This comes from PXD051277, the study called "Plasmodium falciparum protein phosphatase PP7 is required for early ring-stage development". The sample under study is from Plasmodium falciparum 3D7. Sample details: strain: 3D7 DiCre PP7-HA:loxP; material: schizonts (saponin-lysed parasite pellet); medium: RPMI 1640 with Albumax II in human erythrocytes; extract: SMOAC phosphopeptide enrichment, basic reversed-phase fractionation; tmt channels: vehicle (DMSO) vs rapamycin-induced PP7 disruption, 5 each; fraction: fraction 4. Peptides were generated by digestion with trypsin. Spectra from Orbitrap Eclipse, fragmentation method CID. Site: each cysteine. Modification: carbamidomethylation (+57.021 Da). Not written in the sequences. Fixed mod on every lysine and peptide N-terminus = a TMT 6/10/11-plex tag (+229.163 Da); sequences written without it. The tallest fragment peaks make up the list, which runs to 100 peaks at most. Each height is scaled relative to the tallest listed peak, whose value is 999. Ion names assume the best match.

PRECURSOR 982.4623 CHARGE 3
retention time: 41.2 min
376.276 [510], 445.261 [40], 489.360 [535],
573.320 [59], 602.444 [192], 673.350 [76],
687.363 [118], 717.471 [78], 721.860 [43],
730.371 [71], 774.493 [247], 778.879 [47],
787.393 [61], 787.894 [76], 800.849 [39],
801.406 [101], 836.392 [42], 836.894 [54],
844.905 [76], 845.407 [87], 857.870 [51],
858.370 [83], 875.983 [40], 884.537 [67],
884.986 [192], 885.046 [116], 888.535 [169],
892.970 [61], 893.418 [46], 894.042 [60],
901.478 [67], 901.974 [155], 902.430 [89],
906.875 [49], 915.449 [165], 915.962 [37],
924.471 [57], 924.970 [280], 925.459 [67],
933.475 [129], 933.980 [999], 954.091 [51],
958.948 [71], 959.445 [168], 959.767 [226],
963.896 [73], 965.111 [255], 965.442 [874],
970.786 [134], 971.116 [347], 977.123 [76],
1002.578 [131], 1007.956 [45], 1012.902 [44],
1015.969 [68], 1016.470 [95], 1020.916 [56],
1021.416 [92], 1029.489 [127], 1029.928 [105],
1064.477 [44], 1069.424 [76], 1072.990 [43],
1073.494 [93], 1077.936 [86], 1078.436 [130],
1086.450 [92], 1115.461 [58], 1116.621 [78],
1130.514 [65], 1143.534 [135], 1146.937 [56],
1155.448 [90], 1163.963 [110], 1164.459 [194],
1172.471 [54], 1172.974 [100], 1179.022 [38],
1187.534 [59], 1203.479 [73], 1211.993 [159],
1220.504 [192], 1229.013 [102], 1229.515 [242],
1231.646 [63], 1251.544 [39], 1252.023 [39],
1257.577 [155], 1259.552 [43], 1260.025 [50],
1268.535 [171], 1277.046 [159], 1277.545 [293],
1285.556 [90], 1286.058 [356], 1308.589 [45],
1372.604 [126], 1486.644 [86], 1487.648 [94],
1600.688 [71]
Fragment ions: y2+ at 489.360 | y1+ at 376.276 | y5+ at 774.493 | y3+ at 602.444 | y6+ at 888.535 | b6+ at 915.449 | b9+ at 1257.577 | b8+ at 1143.534 | y7+ at 1002.578 | b7+ at 1029.489 | b10+ at 1372.604 | b4+ at 687.363 | b5+ at 801.406 | y16++ isotope at 1016.470 | b11+ isotope at 1487.648 | y17++ isotope at 1073.494 | y13++ isotope at 845.407 | b11+ at 1486.644 | y4+ at 717.471 | y8+ at 1116.621 | y10++ at 673.350 | y12++ isotope at 787.894 | y13++ at 844.905 | b12+ at 1600.688 | y11++ at 730.371 | y15++ at 958.948 | y16++ at 1015.969 | y9+ at 1231.646 | y12++ at 787.393 | b3+ at 573.320 | y13-NH3++ isotope at 836.894 | y12-NH3++ at 778.879 | y14-NH3++ at 893.418 | y17-NH3++ at 1064.477 | y17++ at 1072.990 | y11-NH3++ at 721.860 | y13-NH3++ at 836.392 | b2+ at 445.261
Suggested sequence: TNQNNNNNNDNNNDNNNGDILK
Confidence: 99%
Mods: only the fixed ones; Molecular formula: C109[13C]8H187N39[15N]2O48; Intensity explained: 34%; Bonds covered: 20 of 21; Source protein: Kelch domain-containing protein, putative (PF3D7_1125700, Q8IIA7); Species: Plasmodium falciparum; Stretches of unproven order: T1-N2